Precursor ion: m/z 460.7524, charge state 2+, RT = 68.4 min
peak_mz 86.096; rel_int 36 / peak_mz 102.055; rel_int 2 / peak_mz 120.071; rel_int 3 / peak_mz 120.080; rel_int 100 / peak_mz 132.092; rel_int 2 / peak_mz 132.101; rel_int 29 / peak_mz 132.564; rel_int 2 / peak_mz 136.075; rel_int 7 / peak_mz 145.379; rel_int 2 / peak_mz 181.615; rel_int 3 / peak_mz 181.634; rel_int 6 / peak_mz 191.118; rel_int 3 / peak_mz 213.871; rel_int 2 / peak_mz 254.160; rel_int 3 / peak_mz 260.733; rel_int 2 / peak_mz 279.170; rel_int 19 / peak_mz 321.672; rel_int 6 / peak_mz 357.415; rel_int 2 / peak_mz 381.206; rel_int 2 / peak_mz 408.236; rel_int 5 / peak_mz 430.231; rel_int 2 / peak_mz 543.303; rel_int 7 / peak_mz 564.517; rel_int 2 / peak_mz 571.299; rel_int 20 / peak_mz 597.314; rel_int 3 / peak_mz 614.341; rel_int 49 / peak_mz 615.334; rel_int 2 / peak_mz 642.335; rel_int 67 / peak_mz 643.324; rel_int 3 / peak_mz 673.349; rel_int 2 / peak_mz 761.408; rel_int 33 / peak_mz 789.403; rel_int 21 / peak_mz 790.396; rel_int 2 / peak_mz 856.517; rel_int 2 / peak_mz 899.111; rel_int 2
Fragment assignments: immonium F at 120.080 | b6 at 642.335 | a6 at 614.341 | immonium L/I at 86.096 | a7 at 761.408 | y1 at 132.101 | b7 at 789.403 | b5 at 571.299 | y2 at 279.170 | immonium Y at 136.075 | a5 at 543.303 | b6²⁺ at 321.672 | b4 at 408.236 | b2 at 254.160
Assignment: RPPGYAFL
Reliability: 98%
Formula: C45H65N11O10 | Share of listed intensity explained: 89% | Backbone bonds with an ion: 5 of 7 | Observed mass: 919.490 Da | Residues whose order the peaks leave open: R1-P2, P3-G4

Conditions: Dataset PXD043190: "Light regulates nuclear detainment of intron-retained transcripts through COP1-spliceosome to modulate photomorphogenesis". Taxonomy: Arabidopsis thaliana. Experimental condition: genotype: DCS1 overexpression (YFP tag); treatment: immunoprecipitation bait DCS1 (YFP tag). The peptides come from proteins digested with trypsin. Setup: Orbitrap Fusion, HCD.